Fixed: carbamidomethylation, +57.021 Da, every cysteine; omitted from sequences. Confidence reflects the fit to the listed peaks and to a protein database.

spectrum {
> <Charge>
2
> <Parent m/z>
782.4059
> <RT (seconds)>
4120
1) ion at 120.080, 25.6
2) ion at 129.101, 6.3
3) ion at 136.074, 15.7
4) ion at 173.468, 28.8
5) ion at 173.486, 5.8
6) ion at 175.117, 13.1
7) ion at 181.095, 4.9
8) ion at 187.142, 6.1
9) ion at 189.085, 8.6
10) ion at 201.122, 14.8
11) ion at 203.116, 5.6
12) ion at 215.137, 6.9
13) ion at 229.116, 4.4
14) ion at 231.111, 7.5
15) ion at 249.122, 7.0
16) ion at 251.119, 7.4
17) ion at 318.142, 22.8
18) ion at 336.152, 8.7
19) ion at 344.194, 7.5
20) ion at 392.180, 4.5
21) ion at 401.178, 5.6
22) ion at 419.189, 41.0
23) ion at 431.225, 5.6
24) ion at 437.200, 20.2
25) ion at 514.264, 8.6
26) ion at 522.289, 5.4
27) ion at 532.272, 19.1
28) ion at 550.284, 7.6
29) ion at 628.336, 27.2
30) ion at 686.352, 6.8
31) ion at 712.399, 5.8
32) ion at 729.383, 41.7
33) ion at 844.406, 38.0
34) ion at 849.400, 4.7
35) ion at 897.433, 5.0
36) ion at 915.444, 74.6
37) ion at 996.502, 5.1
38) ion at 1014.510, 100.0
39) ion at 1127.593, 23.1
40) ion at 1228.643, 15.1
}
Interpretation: TSFTLVADTPENLR
Assignment confidence: 75%
Peak labels: {"120.080": "immonium F", "175.117": "y1", "187.142": "int TL-CO", "189.085": "b2", "215.137": "int TL", "231.111": "int FT-H2O", "249.122": "int FT", "318.142": "b3-H2O", "336.152": "b3", "419.189": "b4-H2O", "437.200": "b4", "522.289": "a5", "532.272": "b5-H2O", "550.284": "b5", "628.336": "y5", "729.383": "y6", "844.406": "y7", "897.433": "y8-H2O", "915.444": "y8", "996.502": "y9-H2O", "1014.510": "y9", "1127.593": "y10", "1228.643": "y11"}

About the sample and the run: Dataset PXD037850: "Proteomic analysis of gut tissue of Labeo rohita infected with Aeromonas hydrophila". The biological material was derived from Labeo rohita. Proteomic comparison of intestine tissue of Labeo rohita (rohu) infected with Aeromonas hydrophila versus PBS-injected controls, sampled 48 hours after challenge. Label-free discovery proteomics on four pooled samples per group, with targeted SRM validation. Sample details: material: intestine tissue; treatment: vehicle (PBS injection); time: 48 hours post infection. Digested with trypsin. Peptides were fragmented with HCD and the spectra were recorded on Orbitrap Fusion.